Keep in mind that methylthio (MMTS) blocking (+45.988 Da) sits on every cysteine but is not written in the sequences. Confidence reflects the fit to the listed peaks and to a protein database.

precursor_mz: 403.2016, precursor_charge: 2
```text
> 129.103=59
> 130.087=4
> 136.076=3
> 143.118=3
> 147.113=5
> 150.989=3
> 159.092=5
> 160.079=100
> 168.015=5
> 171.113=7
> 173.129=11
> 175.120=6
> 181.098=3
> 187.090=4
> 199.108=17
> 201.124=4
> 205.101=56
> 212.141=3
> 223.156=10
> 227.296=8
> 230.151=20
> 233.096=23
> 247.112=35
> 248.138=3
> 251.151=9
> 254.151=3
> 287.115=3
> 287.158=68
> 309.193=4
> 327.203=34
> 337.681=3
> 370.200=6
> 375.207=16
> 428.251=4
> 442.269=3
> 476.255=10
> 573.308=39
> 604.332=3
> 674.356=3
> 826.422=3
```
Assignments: 287.158 [y5^2+], 205.101 [a2], 573.308 [y5], 247.112 [y2], 327.203 [int. PTK], 233.096 [b2], 230.151 [int. TK], 199.108 [int. TP], 375.207 [y3], 476.255 [y4], 171.113 [int. TP-28], 428.251 [int. TPTK], 309.193 [int. PTK-18], 674.356 [y6], 181.098 [int. TP-18], 212.141 [int. TK-18], 337.681 [y6^2+]
Peptide: MTPTKPM
Confidence in the match: secure
Other possibilities: none close
Mass error: +1.6 ppm | Specificity: one end was not made by the enzyme

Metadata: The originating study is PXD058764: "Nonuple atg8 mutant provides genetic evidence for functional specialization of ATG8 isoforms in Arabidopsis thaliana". The sample under study is from Arabidopsis thaliana. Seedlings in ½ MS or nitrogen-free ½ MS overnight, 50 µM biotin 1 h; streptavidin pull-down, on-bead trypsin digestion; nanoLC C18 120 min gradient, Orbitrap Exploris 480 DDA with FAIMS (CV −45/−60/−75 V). Sample details: strain: Col-0; material: seedlings, 7-day-old; extract: streptavidin pull-down of biotinylated proteins, on-bead trypsin digest. The protease here was trypsin. Acquisition details: instrument Orbitrap Exploris 480, fragmentation HCD.